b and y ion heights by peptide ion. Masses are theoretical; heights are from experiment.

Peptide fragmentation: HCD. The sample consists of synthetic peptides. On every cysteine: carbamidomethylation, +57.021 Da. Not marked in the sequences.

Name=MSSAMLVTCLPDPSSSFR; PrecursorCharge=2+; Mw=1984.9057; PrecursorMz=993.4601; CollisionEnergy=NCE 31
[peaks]
{175.12, 6} "y1";
{219.08, 3} "b2";
{377.15, 10} "b4";
{508.19, 3} "b5";
{621.27, 4} "b6";
{680.34, 100} "y6";
{720.34, 3} "b7";
{795.36, 2} "y7";
{892.42, 40} "y8";
{1005.50, 11} "y9";
{1165.53, 17} "y10";
{1266.58, 51} "y11";
{1365.65, 27} "y12";
{1478.73, 13} "y13";
{1609.77, 4} "y14"

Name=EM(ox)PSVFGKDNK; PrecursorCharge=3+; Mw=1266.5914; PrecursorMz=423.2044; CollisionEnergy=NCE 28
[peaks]
{131.08, 3} "y2++";
{147.11, 6} "y1";
{261.16, 20} "y2";
{277.09, 6} "b2";
{281.15, 1} "y5++";
{354.69, 5} "y6++";
{376.18, 4} "y3";
{404.22, 4} "y7++";
{447.74, 9} "y8++";
{496.26, 100} "y9++";
{560.24, 1} "b5";
{561.30, 14} "y5";
{569.78, 1} "y10++";
{708.37, 21} "y6";
{807.44, 13} "y7";
{894.47, 14} "y8"

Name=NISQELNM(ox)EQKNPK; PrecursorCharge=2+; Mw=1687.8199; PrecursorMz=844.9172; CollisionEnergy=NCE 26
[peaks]
{147.11, 3} "y1";
{228.13, 41} "b2";
{244.17, 70} "y2";
{315.17, 8} "b3";
{358.21, 33} "y3";
{486.30, 11} "y4";
{572.27, 23} "b5";
{614.36, 9} "y5";
{623.81, 2} "y10++";
{685.35, 12} "b6";
{687.84, 11} "y11++";
{723.34, 8} "b12++";
{731.35, 100} "y12++";
{743.40, 9} "y6";
{787.90, 9} "y13++";
{799.39, 6} "b7";
{890.44, 9} "y7";
{946.43, 2} "b8";
{1004.48, 32} "y8";
{1075.47, 3} "b9";
{1117.57, 25} "y9";
{1203.53, 6} "b10";
{1246.61, 14} "y10";
{1331.63, 8} "b11";
{1374.67, 9} "y11";
{1445.67, 20} "b12";
{1461.70, 19} "y12"

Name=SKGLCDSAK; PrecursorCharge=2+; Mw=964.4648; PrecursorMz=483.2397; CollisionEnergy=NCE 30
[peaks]
{147.11, 11} "y1";
{216.13, 19} "b2";
{218.15, 3} "y2";
{273.16, 2} "b3";
{305.18, 11} "y3";
{386.24, 1} "b4";
{420.21, 4} "y4";
{439.72, 13} "y8++";
{546.27, 1} "b5";
{580.24, 12} "y5";
{661.30, 3} "b6";
{693.32, 7} "y6";
{750.35, 100} "y7";
{819.37, 2} "b8"

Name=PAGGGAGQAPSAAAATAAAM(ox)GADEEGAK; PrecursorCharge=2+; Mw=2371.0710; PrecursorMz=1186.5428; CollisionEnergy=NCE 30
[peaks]
{147.11, 6} "y1";
{169.10, 2} "b2";
{218.15, 2} "y2";
{226.12, 3} "b3";
{275.17, 19} "y3";
{283.14, 9} "b4";
{340.16, 12} "b5";
{404.21, 13} "y4";
{411.20, 32} "b6";
{468.22, 8} "b7";
{533.26, 24} "y5";
{596.28, 56} "b8";
{648.28, 16} "y6";
{667.32, 100} "b9";
{719.32, 7} "y7";
{764.37, 2} "b10";
{776.34, 29} "y8";
{851.40, 8} "b11";
{853.39, 5} "y19++";
{922.44, 14} "b12";
{923.38, 17} "y9";
{993.47, 15} "b13";
{994.41, 26} "y10";
{1064.51, 11} "b14";
{1065.45, 25} "y11";
{1102.50, 3} "y26++";
{1135.55, 9} "b15";
{1136.49, 20} "y12";
{1236.60, 5} "b16";
{1237.54, 17} "y13";
{1307.63, 2} "b17";
{1308.57, 21} "y14";
{1378.67, 6} "b18";
{1379.61, 19} "y15";
{1449.71, 3} "b19";
{1450.65, 13} "y16";
{1521.68, 7} "y17";
{1705.77, 35} "y19";
{1776.81, 7} "y20"

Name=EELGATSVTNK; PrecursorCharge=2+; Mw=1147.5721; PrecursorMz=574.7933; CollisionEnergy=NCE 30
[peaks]
{147.11, 27} "y1";
{259.09, 79} "b2";
{261.16, 15} "y2";
{362.20, 26} "y3";
{389.21, 4} "y8++";
{445.75, 30} "y9++";
{461.27, 9} "y4";
{500.24, 6} "b5";
{548.30, 37} "y5";
{601.28, 4} "b6";
{649.35, 74} "y6";
{720.39, 34} "y7";
{777.41, 100} "y8";
{890.49, 46} "y9"